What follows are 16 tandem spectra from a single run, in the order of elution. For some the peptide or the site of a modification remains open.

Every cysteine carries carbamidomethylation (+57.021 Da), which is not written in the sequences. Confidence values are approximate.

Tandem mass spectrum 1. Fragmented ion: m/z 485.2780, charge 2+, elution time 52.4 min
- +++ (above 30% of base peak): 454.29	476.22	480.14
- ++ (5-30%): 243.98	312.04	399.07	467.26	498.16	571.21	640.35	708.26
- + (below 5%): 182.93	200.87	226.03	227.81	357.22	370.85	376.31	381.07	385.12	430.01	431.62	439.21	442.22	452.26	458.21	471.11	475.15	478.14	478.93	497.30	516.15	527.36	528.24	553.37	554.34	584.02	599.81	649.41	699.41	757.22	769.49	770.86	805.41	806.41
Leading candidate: EAESVPLPK [95%]
Monoisotopic mass: 968.5179 Da; Bonds covered: 6 of 8; Organism: Desulfococcus multivorans
Ion assignments: y(2) 243.98, y(3) 357.22, y(4) 454.29, y(5) 553.37, y(6) 640.35, y(7)++ 385.12, b(3)-H2O 312.04, b(4)-H2O 399.07, b(5)-H2O 498.16, b(7)-H2O 708.26, b(8)-H2O 805.41, precursor-H2O++ 476.22, b(8)-H2O iso1 806.41

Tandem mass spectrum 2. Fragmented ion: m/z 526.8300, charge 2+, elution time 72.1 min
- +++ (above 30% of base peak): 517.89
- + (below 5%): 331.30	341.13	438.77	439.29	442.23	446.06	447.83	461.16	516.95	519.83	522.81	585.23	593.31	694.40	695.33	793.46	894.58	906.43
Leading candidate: not identified

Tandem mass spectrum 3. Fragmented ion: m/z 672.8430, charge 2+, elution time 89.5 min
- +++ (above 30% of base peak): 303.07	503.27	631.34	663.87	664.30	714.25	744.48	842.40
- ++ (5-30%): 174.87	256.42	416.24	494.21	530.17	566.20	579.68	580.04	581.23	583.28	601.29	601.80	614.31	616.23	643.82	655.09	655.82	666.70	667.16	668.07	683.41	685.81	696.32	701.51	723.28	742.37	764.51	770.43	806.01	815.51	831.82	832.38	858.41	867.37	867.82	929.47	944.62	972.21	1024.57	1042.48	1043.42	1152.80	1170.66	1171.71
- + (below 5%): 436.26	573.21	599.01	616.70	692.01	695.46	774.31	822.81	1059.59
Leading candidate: GEVDEAIQSLQR [99%]
Monoisotopic mass: 1343.6681 Da; Bonds covered: 10 of 11; Organism: Desulfococcus multivorans
Ion assignments: y(2) 303.07, y(3) 416.24, y(4) 503.27, y(5) 631.34, y(6) 744.48, y(7) 815.51, y(8) 944.62, y(9) 1059.59, y(10)++ 579.68, b(5) 530.17, b(6) 601.29, b(7) 714.25, b(8) 842.40, b(9) 929.47, b(10) 1042.48, b(11) 1170.66, y(5)-NH3 614.31, b(6)-H2O 583.28, b(7)-H2O 696.32, b(10)-H2O 1024.57, a(6) 573.21, precursor-H2O++ 663.87, b(10) iso1 1043.42, b(11) iso1 1171.71

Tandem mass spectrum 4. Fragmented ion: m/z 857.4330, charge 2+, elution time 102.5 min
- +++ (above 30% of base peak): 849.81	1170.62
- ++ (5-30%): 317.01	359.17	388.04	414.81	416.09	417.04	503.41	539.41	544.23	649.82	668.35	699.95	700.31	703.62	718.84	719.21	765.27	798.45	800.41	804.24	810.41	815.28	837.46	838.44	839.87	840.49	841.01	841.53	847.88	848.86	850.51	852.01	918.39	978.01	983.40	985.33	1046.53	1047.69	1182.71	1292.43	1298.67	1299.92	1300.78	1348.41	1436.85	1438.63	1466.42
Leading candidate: GQMVKPFEETAFAMK [90%]
Monoisotopic mass: 1712.8266 Da; Bonds covered: 5 of 14; Organism: Desulfococcus multivorans
Ion assignments: y(6) 668.35, y(10) 1170.62, y(11) 1298.67, y(11)++ 649.82, b(3) 317.01, b(4) 416.09, b(5) 544.23, b(9) 1046.53, b(13) 1436.85, b(13)++ 718.84, a(4) 388.04, b(4) iso1 417.04, b(9) iso1 1047.69

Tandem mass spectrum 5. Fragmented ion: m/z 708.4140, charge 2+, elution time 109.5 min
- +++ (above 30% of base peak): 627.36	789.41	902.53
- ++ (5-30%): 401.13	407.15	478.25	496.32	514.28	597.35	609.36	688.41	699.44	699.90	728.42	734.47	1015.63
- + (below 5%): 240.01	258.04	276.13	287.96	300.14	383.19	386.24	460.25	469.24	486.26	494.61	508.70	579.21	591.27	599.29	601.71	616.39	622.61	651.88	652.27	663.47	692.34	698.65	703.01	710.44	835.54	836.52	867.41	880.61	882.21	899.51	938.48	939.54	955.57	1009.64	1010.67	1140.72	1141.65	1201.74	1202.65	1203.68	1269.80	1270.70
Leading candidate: SEAILTHVSAIFK [75%]
Ion assignments: y(3) 407.15, y(4) 478.25, y(8) 902.53, y(9) 1015.63, b(4) 401.13, b(5) 514.28, b(10) 1009.64, y(11)-H2O++ 591.27, b(4)-H2O 383.19, b(5)-H2O 496.32, b(6)-H2O 597.35, b(7)-H2O 734.47, precursor-H2O++ 699.44, b(10) iso1 1010.67

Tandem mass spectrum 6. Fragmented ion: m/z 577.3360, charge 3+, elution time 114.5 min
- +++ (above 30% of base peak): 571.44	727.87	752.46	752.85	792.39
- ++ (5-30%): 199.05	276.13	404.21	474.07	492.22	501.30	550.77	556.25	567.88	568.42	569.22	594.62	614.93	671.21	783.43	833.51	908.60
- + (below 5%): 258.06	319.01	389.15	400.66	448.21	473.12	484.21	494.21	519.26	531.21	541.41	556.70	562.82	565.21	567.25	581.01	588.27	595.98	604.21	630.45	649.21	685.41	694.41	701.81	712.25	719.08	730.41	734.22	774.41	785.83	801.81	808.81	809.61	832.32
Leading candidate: LLTDKTEEAVQLLEK [99%]
Monoisotopic mass: 1728.9509 Da; Bonds covered: 7 of 14; Organism: Desulfococcus multivorans
Ion assignments: y(2) 276.13, y(3) 389.15, y(5) 630.45, y(13)++ 752.46, b(9)++ 501.30, b(10)++ 550.77, b(11)++ 614.93, b(12)++ 671.21, b(13)++ 727.87, b(14)++ 792.39

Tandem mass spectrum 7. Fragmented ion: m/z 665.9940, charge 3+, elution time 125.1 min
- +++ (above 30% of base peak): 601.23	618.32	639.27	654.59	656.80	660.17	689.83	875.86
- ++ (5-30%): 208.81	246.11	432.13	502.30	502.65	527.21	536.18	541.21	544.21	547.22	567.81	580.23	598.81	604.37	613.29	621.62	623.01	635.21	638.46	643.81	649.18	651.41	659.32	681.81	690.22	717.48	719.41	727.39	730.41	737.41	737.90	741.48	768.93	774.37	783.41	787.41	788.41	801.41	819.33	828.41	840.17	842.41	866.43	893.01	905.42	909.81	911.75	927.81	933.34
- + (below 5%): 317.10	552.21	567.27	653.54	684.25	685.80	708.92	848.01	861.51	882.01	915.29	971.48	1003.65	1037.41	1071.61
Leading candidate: KYGYQPADVAALTWDAAR [85%]
Monoisotopic mass: 1994.9850 Da; Bonds covered: 8 of 17; Organism: Desulfococcus multivorans
Ion assignments: y(2) 246.11, y(3) 317.10, y(4) 432.13, y(5) 618.32, y(6) 719.41, b(6) 737.41, b(10)++ 547.22, b(12)++ 639.27, b(13)++ 689.83, b(16)++ 875.86, b(17)++ 911.75, y(5)-NH3 601.23, b(8)-H2O 905.42, precursor-H2O+++ 660.17

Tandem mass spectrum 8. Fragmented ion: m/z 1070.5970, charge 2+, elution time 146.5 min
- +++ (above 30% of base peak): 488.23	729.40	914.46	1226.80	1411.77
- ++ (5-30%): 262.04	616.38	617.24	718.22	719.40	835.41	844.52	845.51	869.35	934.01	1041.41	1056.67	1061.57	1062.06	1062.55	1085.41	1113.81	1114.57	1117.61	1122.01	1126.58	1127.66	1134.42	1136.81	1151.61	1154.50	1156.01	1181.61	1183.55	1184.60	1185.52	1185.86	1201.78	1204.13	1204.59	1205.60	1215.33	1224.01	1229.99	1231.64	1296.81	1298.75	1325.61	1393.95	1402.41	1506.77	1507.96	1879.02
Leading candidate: VVSVGEEVDAVVLDIKPESR [90%]
Monoisotopic mass: 2139.1423 Da; Bonds covered: 8 of 19; Organism: Desulfococcus multivorans
Ion assignments: y(2) 262.04, y(4) 488.23, y(5) 616.38, y(6) 729.40, y(7) 844.52, y(9) 1056.67, y(11) 1226.80, b(9) 914.46, b(12) 1183.55, b(13) 1296.81, b(14) 1411.77, b(18) 1879.02, b(15)-H2O 1506.77, precursor-H2O++ 1061.57, b(12) iso1 1184.60

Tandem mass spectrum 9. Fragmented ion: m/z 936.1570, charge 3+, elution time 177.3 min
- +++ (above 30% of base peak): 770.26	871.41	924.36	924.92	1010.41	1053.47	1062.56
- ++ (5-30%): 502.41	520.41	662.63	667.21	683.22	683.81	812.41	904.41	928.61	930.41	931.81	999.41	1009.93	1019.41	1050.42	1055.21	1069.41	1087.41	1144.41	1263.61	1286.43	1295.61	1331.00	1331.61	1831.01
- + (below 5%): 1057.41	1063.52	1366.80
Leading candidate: VTTAFFPVGESEVELLESTSPDGPVAK [60%]
Ion assignments: y(7) 683.22, y(8) 770.26, y(9) 871.41, y(11) 1087.41, y(22)++ 1144.41, b(5) 520.41, b(6) 667.21, b(17)++ 924.92, b(19)++ 1019.41, b(20)++ 1062.56, b(26)++ 1331.00, y(11)-H2O 1069.41, b(19)-H2O++ 1009.93, b(20)-H2O++ 1053.47, b(25)-H2O++ or b(25)-NH3++ 1286.43, b(25)++ or y(13)-H2O 1295.61, precursor-H2O+++ 930.41

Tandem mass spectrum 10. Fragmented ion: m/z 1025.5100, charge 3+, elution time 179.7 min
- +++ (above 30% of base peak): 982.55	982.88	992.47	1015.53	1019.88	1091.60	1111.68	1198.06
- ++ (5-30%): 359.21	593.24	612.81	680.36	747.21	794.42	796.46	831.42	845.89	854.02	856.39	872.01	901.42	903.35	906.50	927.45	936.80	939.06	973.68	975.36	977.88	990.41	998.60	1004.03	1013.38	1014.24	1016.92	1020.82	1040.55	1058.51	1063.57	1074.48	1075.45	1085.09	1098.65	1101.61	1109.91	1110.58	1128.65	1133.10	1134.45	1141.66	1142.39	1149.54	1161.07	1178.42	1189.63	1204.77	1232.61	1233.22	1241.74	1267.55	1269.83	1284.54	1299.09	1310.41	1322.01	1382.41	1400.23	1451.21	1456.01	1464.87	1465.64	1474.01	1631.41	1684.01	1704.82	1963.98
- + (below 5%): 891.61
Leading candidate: GKNEISQVAAISANNDEEIGQLISDAMEK [99%]
Monoisotopic mass: 3073.4874 Da; Bonds covered: 14 of 28; Organism: Desulfococcus multivorans
Ion assignments: y(5) 593.24, y(6) 680.36, y(8) 906.50, y(10) 1091.60, y(11) 1204.77, y(16)++ 903.35, y(17)++ 939.06, y(18) 1963.98, y(18)++ 982.88, b(8) 856.39, b(10) 998.60, b(11) 1111.68, b(13) 1269.83, b(19)++ 992.47, b(21)++ 1085.09, b(22)++ 1141.66, b(23)++ 1198.06, b(25)++ 1299.09, b(27)++ 1400.23, b(28)++ 1464.87, y(18)-H2O++ 973.68, b(24)-H2O++ 1232.61, y(20)++ or y(10)-NH3 1074.48, b(24)++ or a(13) 1241.74, precursor-H2O+++ 1019.88

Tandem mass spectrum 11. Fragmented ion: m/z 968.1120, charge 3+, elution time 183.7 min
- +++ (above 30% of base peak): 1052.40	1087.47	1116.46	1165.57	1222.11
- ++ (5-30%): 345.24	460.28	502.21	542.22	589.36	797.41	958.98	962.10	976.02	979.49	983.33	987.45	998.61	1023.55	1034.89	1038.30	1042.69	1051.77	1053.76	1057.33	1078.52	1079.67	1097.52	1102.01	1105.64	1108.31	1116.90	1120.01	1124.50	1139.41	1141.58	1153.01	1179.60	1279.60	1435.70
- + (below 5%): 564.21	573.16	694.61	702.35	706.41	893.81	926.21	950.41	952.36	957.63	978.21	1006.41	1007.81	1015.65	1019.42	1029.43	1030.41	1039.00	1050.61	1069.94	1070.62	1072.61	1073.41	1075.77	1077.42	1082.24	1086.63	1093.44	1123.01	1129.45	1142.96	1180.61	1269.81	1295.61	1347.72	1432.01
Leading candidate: SSEGAMGFNAATDTYEDLIEAGVIDPTK [90%]
Monoisotopic mass: 2901.3226 Da; Bonds covered: 11 of 27; Organism: Desulfococcus multivorans
Ion assignments: y(3) 345.24, y(4) 460.28, y(10) 1042.69, y(18)++ 976.02, b(10) 952.36, b(11) 1023.55, b(12) 1124.50, b(19)++ 987.45, b(20)++ 1052.40, b(21)++ 1087.47, b(22)++ 1116.46, b(23)++ 1165.57, b(24)++ 1222.11, b(25)++ 1279.60, b(11)-NH3 1006.41, b(21)-H2O++ 1078.52, precursor-H2O+++ 962.10

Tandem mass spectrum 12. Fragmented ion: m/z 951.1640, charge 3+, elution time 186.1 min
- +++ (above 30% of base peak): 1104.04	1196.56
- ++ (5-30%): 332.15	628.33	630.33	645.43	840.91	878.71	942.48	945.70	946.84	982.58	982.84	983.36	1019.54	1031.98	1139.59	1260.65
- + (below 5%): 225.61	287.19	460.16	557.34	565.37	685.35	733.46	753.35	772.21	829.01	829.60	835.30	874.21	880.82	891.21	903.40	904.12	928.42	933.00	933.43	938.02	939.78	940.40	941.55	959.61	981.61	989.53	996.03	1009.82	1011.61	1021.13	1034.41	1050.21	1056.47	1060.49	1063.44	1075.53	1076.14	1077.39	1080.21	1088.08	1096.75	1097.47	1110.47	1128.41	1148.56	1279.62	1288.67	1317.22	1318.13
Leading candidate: FALQNAGSVASLMLTTEAMVADKPEEK [90%]
Monoisotopic mass: 2850.4143 Da; Bonds covered: 9 of 26; Organism: Desulfococcus multivorans
Ion assignments: y(5) 630.33, y(18)++ 982.84, y(19)++ 1031.98, y(20)++ 1075.53, y(21)++ 1104.04, y(22)++ 1139.59, y(23)++ 1196.56, y(24)++ 1260.65, y(24)+++ 840.91, y(25)+++ 878.71, b(3) 332.15, b(4) 460.16, b(6) 645.43, b(5)-NH3 557.34, b(6)-NH3 628.33, b(10)-H2O 941.55, b(10)-NH3 942.48, b(25)-H2O++ 1279.62

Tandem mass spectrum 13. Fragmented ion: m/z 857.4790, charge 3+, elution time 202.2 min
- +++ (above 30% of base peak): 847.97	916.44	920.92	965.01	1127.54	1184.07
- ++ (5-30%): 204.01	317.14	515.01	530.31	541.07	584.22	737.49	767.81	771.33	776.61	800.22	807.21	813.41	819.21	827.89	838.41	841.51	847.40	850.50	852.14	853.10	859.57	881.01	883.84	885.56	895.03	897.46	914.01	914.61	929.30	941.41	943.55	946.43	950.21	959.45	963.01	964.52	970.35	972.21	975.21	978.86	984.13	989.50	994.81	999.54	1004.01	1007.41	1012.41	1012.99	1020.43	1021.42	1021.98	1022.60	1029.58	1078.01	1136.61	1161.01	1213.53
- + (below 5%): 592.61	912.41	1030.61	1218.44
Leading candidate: DVLRPLNDGEFWVIGESLNVIGK [90%]
Monoisotopic mass: 2569.3540 Da; Bonds covered: 9 of 22; Organism: Desulfococcus multivorans
Ion assignments: y(2) 204.01, y(3) 317.14, y(5) 530.31, y(8) 859.57, y(9) 916.44, y(10) 1029.58, b(13)++ 771.33, b(14)++ 827.89, b(16)++ 920.92, b(17)++ 964.52, b(18)++ 1021.42, b(19)++ 1078.01, b(20)++ 1127.54, b(21)++ 1184.07, y(8)-H2O 841.51, b(15)-H2O++ 847.40, b(14)-H2O++ or y(22)+++ 819.21, y(10) iso1 1030.61

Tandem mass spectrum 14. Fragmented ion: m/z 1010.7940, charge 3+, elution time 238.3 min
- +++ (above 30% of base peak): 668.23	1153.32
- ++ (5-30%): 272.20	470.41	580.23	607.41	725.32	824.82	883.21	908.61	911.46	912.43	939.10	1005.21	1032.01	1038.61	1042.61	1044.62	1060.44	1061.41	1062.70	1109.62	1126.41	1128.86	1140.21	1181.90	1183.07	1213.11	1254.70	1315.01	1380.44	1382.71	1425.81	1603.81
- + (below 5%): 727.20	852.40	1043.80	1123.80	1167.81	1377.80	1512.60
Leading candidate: YEAMIPMAAEFGADFCALMWGPEGLPR [90%]
Monoisotopic mass: 3029.3584 Da; Bonds covered: 8 of 26; Organism: Desulfococcus multivorans
Ion assignments: y(2) 272.20, y(6) 668.23, y(7) 725.32, y(8) 911.46, y(9) 1042.61, y(14)++ 824.82, y(19)++ 1062.70, b(11) 1254.70, b(13) 1382.71, b(19)++ 1060.44, b(20)++ 1153.32, b(21)++ 1181.90, b(25)++ 1380.44, a(5) 580.23, b(24)-H2O++ or b(24)-NH3++ 1315.01, y(9) iso1 1043.80

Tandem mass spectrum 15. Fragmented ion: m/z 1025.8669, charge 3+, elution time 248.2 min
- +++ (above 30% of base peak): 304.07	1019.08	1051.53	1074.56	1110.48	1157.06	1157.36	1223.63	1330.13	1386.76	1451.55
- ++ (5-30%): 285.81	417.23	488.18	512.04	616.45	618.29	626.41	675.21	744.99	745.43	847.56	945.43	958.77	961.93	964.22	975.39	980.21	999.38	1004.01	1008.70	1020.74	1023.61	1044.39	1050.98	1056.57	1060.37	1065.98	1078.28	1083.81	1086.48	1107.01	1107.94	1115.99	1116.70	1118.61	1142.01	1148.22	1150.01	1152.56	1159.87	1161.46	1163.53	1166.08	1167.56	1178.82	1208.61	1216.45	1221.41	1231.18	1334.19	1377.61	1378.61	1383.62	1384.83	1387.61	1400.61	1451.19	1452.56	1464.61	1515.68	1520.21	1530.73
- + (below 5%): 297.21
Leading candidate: GIAAVSMESEVPVIFGILTTDSIEQAIER [99%]
Monoisotopic mass: 3074.5846 Da; Bonds covered: 14 of 28; Organism: Desulfococcus multivorans
Ion assignments: y(2) 304.07, y(3) 417.23, y(4) 488.18, y(6) 745.43, y(8) 945.43, y(9) 1060.37, y(10) 1161.46, y(13)++ 744.99, y(19)++ 1051.53, y(22)++ 1223.63, b(10) 975.39, b(11) 1074.56, b(14) 1383.62, b(15) 1530.73, b(20)++ 1008.70, b(21)++ 1065.98, b(23)++ 1166.08, b(26)++ 1330.13, b(27)++ 1386.76, b(28)++ 1451.55, b(23)-H2O++ 1157.06

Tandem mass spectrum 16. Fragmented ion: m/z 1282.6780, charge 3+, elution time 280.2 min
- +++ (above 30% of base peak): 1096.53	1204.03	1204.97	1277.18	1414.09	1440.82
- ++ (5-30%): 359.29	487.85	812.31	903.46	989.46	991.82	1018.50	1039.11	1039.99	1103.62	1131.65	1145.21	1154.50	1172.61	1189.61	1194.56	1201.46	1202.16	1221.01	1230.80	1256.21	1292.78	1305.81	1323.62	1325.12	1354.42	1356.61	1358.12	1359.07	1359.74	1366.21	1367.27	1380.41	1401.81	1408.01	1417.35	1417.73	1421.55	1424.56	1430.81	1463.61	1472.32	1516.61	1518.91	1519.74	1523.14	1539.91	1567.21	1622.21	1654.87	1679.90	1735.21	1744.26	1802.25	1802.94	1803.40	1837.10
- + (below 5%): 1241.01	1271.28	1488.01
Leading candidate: KDGHELMPWVVETVQEVVDDVPLVLDTSNIEAIR [90%]
Monoisotopic mass: 3844.9557 Da; Bonds covered: 14 of 33; Organism: Desulfococcus multivorans
Ion assignments: y(3) 359.29, y(8) 903.46, y(9) 1018.50, y(10) 1131.65, y(11) 1230.80, y(13) 1440.82, y(14) 1539.91, y(15) 1654.87, y(32)++ 1802.25, b(11) 1292.78, b(12) 1421.55, b(17)++ 989.46, b(18)++ 1039.11, b(19)++ 1096.53, b(20)++ 1154.50, b(21)++ 1204.03, b(24)++ 1358.12, b(26)++ 1472.32, b(30)++ 1679.90, b(31)++ 1744.26, y(19)-H2O++ 1039.99, b(20)-H2O++ 1145.21, b(21)-H2O++ 1194.56, b(26)-H2O++ or b(26)-NH3++ 1463.61

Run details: Origin (species): Desulfococcus multivorans DSM 2059. Sample details: strain: 1be1 (DSM 2059); material: cells; extract: whole-cell lysate, tryptic digest (soluble proteins, shotgun). Digestion enzyme: trypsin. Instrument | Bruker Daltonics amaZon series. Low-resolution MS/MS; allow 0.5 m/z on fragment masses.